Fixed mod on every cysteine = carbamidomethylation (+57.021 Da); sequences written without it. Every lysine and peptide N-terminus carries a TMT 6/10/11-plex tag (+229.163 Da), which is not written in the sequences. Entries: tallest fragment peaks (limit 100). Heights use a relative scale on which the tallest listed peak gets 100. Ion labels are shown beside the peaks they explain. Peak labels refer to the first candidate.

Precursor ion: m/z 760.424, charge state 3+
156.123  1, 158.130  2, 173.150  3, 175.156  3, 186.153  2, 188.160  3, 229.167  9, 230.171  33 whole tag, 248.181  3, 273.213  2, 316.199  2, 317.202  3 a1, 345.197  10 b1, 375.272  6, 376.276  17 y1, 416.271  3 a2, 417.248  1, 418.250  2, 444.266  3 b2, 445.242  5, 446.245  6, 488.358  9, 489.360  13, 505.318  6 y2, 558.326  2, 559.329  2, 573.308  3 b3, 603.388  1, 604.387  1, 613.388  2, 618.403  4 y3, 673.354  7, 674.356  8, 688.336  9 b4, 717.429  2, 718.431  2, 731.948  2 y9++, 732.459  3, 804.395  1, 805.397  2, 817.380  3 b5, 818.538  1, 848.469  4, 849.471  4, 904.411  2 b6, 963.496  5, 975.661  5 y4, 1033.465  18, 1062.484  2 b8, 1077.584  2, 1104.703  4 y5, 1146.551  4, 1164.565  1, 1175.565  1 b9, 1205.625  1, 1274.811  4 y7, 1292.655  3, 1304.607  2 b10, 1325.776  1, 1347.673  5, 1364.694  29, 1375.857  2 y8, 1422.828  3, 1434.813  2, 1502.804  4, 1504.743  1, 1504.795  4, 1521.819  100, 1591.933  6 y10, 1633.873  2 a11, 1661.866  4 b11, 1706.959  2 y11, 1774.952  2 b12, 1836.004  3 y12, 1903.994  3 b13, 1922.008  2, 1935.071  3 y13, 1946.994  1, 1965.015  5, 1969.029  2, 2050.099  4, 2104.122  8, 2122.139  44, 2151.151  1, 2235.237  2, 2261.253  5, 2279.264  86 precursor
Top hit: DVEDESTGLEKIEK, almost certain, 99%
Elemental formula: C90[13C]12H170N19[15N]3O35

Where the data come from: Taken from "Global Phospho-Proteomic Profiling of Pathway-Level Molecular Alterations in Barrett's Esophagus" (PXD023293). organism=Homo sapiens. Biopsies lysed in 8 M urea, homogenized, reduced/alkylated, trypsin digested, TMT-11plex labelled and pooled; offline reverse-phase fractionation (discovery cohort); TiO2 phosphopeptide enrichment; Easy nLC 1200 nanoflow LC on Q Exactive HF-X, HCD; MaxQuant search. Digestion enzyme: trypsin. Spectra were acquired on Q Exactive HF-X. Processing: isotope clusters collapsed and converted to charge 1; other peaks left as measured.